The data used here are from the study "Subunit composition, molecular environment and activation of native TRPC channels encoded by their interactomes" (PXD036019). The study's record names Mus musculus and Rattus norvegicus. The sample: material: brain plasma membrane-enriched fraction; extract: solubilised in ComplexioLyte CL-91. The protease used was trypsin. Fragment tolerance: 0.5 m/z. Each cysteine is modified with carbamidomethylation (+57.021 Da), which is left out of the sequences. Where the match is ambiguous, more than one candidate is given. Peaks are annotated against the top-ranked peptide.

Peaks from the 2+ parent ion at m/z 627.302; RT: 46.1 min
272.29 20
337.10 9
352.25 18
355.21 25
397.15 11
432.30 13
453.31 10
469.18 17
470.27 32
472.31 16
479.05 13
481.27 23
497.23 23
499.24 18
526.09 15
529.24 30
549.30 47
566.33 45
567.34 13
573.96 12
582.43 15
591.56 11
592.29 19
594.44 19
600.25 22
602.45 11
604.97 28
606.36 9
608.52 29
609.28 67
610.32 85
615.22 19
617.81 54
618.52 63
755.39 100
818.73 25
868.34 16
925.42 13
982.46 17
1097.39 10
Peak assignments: 272.29 (y(2) or b(3)); 432.30 (y(3)); 481.27 (b(6)-H2O); 499.24 (b(6)); 529.24 (y(4)); 549.30 (y(10)²⁺); 609.28 (y(5)-NH3); 610.32 (b(7)-H2O); 618.52 (precursor-H2O²⁺); 755.39 (y(6)); 868.34 (y(7)); 925.42 (y(8)); 982.46 (y(9) or b(10)); 1097.39 (y(10))
Peptide call: GVN[Deamidated]GGLEPPCPR
Probability: 98%
Mods: deamidation on N3
Theoretical neutral mass: 1252.5870 Da
Explained intensity: 50%
Cleavages seen: 6 of 11
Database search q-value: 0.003